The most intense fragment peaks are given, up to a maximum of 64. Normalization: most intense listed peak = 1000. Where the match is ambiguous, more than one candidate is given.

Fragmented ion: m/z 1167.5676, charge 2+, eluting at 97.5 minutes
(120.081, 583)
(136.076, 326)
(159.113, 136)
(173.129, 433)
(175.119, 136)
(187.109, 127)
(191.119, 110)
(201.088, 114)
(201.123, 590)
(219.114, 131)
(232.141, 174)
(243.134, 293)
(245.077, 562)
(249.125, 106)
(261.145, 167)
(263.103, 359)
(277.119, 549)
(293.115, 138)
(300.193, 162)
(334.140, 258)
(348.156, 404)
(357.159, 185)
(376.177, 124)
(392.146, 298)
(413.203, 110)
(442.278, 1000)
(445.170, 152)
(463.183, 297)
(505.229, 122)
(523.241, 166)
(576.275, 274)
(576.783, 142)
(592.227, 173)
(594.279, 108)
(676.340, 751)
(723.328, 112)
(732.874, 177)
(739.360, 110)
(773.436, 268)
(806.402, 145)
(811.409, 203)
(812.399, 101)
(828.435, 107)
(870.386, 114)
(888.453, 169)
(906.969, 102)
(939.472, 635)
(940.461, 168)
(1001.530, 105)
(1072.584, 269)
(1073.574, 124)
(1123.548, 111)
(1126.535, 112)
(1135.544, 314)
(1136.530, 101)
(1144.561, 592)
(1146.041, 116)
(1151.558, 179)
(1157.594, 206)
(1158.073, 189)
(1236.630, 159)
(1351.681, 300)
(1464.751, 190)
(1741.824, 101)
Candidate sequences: {"TVVC[+57.0215]TIHQPSIDIFEAFDEL": "confident"}
PTMs: carbamidomethylation on C4
Formula: C105H160N24O34S
Monoisotopic mass: 2333.1249 Da
Precursor mass error: -1.8 ppm
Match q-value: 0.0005
Measured neutral mass: 2333.121 Da
Peak identities: 120.081 imm. F, 173.129 a2, 201.123 b2, 243.134 y2-H2O, 261.145 y2, 300.193 b3, 334.140 int. AFD, 348.156 int. FEA, 376.177 y3, 392.146 int. FDE, 413.203 int. PSID, 463.183 int. EAFD, 505.229 y4-H2O, 523.241 y4, 576.275 y5-H2O, 594.279 y5, 676.340 b12 2+, 723.328 y6, 732.874 b13 2+, 806.402 b14 2+, 811.409 b7, 870.386 y7, 939.472 b8, 1123.548 b10, 1236.630 b11, 1351.681 b12, 1464.751 b13

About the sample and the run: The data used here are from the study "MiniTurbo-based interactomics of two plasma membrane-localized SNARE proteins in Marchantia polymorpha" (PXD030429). The analysed material came from Marchantia polymorpha. The digesting enzyme was trypsin. Fragmentation: HCD; instrument: Q Exactive.